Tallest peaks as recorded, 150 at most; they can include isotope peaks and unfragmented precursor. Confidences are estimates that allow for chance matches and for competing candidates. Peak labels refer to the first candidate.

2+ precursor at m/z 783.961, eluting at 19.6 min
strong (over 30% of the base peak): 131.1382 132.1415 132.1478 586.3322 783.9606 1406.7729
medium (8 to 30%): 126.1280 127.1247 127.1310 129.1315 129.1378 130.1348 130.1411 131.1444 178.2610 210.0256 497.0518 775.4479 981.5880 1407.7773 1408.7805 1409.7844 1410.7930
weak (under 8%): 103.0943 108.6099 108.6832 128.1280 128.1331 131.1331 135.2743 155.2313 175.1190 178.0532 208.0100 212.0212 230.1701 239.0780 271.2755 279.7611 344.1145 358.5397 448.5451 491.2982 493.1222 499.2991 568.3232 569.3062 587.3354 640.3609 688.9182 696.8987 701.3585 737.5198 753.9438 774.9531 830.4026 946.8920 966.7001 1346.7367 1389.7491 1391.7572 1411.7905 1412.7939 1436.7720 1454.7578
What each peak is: 175.12 y1 +R | 499.30 y4 +PNL | 586.33 y5 +S | 701.36 y6 +D | 830.40 y7 +E | 737.52 b1 +[+304.2071]-K[+304.2071] | 981.59 b3 +ED | 640.36 b6^2 +SPN | 696.90 b7^2 +L | 568.32 y5-H2O | 569.31 y5-NH3 | 774.95 precursor-H2O^2 | 775.45 precursor-NH3^2 | 783.96 precursor^2 | 126.13 tag reporter | 127.12 tag reporter | 127.13 tag reporter | 128.13 tag reporter | 128.13 tag reporter | 129.13 tag reporter | 129.14 tag reporter | 130.13 tag reporter | 130.14 tag reporter | 131.13 tag reporter | 131.14 tag reporter | 131.14 tag reporter | 132.14 tag reporter | 132.15 tag reporter | 587.34 y5 M+1
Call: [+304.2071]-K[+304.2071]EDSPNLR
Confidence in the match: 0.99
Alternatives: nothing close
Theoretical neutral mass: 1565.9023 Da
Share of listed intensity explained: 65%
Protein's organism: Mus musculus
Observed mass: 1565.907 Da
Order taken from the database: P5-N6

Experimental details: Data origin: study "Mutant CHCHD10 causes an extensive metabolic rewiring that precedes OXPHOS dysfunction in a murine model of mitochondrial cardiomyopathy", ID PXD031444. The specimen is from Mus musculus. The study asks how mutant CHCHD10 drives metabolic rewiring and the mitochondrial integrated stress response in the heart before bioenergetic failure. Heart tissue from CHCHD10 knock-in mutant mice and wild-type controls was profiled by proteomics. Experimental condition: material: heart. Proteins were cut into peptides with trypsin. Fragmentation: HCD; instrument: Orbitrap Fusion Lumos.